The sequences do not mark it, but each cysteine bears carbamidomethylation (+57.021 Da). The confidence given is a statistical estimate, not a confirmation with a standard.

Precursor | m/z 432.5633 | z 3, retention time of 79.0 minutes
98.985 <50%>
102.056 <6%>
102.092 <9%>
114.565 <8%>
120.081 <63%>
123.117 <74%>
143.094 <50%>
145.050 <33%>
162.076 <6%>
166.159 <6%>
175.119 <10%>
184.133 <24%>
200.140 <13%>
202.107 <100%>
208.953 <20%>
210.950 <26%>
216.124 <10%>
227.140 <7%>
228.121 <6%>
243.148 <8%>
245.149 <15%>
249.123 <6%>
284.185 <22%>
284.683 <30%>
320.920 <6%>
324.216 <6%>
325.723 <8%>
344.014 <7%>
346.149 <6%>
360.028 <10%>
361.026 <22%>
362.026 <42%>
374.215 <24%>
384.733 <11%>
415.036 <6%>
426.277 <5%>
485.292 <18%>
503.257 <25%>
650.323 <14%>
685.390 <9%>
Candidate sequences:
* NLFTGLFEAQR (90%)
PTMs: none
Elemental formula: C59H90N16O17
Precursor mass error: +0.8 ppm
Explained intensity: 19%
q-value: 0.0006
Species: Ectocarpus siliculosus
Precursor neutral mass: 1294.668 Da
Order not shown by the fragments: N1-L6, A9-Q10
Peak annotations:
| m/z | ion |
|---|---|
| 175.12 | y_1 +R |
| 374.22 | y_3 +AQ |
| 503.26 | y_4 +E |
| 650.32 | y_5 +F |
| 200.14 | a_2 |
| 102.06 | imm(E) |
| 120.08 | imm(F) |

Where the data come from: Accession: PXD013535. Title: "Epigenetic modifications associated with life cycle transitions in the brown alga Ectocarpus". Sample: Ectocarpus siliculosus. The sample: strain: Ec32; material: histones from isolated nuclei; extract: acid-extracted histones, SDS-PAGE gel band, protease digest. Proteins were cut into peptides with trypsin. Fragmentation: HCD; instrument: Q Exactive HF-X.